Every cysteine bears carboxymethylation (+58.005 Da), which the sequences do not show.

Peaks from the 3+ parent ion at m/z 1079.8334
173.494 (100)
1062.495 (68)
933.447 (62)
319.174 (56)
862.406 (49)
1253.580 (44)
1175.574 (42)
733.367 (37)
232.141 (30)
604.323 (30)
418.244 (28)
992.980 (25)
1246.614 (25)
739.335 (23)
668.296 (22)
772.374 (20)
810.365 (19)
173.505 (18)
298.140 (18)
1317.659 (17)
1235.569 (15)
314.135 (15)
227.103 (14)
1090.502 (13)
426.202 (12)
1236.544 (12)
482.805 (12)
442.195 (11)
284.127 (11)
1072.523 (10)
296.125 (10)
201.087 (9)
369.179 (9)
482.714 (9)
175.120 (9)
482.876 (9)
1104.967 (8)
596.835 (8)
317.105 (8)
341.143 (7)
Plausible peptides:
1. [Formyl]-KSDLFQDDLYPDTAGPEAALEAEEWVSGR | 0.60
2. KS[Formyl]DLFQDDLYPDTAGPEAALEAEEWVSGR | 0.15
The fragments leave the site open.
Neutral mass: 3236.478 Da
Annotation for the first candidate: {"1062.495": "y9+", "933.447": "y8+", "319.174": "y3+", "862.406": "b7+", "1253.580": "b10+", "1175.574": "y10+", "733.367": "y6+", "232.141": "y2+", "604.323": "y5+", "418.244": "y4+", "992.980": "y19++", "1246.614": "y11+", "772.374": "y14++", "810.365": "b14-H2O++", "298.140": "int. PEA", "1317.659": "y12+", "1235.569": "b10-H2O+", "314.135": "int. PDT", "227.103": "b2-NH3+", "1090.502": "b9+", "1236.544": "b10-NH3+", "442.195": "int. PDTAG", "284.127": "int. GPE", "296.125": "int. PDT-H2O", "201.087": "int. EA", "369.179": "int. PEAA", "175.120": "y1+", "341.143": "b3-H2O+"}

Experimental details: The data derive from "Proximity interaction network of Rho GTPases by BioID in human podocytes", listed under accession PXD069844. The sample was sourced from Homo sapiens. Sample conditions: material: immortalized podocytes, streptavidin pulldown; treatment: BioID bait Cdc42; genotype: wild type. Cleavage enzyme: trypsin. Data acquired on Orbitrap Fusion.